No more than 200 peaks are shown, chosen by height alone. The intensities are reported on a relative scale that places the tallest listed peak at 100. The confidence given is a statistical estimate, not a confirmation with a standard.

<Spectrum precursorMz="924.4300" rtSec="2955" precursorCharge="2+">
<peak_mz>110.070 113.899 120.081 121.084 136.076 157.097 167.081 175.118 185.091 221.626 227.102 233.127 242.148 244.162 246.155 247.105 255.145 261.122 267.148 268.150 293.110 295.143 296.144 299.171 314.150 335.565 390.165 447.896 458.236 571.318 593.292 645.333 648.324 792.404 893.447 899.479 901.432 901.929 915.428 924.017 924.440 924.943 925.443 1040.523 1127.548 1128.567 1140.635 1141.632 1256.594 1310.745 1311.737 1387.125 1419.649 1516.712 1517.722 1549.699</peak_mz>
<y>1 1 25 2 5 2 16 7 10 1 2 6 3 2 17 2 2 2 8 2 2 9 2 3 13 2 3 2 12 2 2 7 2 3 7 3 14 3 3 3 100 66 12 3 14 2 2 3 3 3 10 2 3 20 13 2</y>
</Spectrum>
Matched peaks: [(175.12, "y1"), (645.33, "y5"), (792.40, "y6"), (893.45, "y7"), (1040.52, "y8"), (1127.55, "y9"), (1256.59, "y10"), (1419.65, "y11"), (1516.71, "y12"), (185.09, "b2"), (167.08, "b2-H2O"), (314.15, "b3-H2O"), (157.10, "a2"), (915.43, "prec-H2O^2"), (227.10, "int PE"), (233.13, "int PY-CO"), (261.12, "int PY"), (293.11, "int YE"), (390.17, "int PYE"), (120.08, "Imm-F"), (136.08, "Imm-Y"), (121.08, "Imm-F isotope"), (1517.72, "y12 isotope")]
Possible sequences:
* PSFPYESFTFPELMR - high
Modified residues: none
Calculated monoisotopic mass: 1846.8600 Da
Precursor error: -7.9 ppm
Share of listed intensity explained: 36%
Cleavages seen: 10 of 14
Protein: Beta-hexosaminidase subunit alpha (HEXA, P06865)
Order not shown by the fragments: P1-S2, P11-M14

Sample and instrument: Organism of origin: Homo sapiens. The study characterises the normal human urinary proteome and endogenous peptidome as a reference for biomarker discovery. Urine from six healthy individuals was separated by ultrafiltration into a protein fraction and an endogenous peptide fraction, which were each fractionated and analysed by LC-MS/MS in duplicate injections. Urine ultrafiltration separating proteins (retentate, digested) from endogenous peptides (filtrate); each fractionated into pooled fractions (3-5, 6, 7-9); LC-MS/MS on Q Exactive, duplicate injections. Conditions of this sample: material: urine; clinical group: healthy; extract: protein fraction (ultrafiltration retentate, digested); fraction: fraction 3-5; method: LC-MS/MS, Q Exactive. The technique used to fragment the peptides was HCD.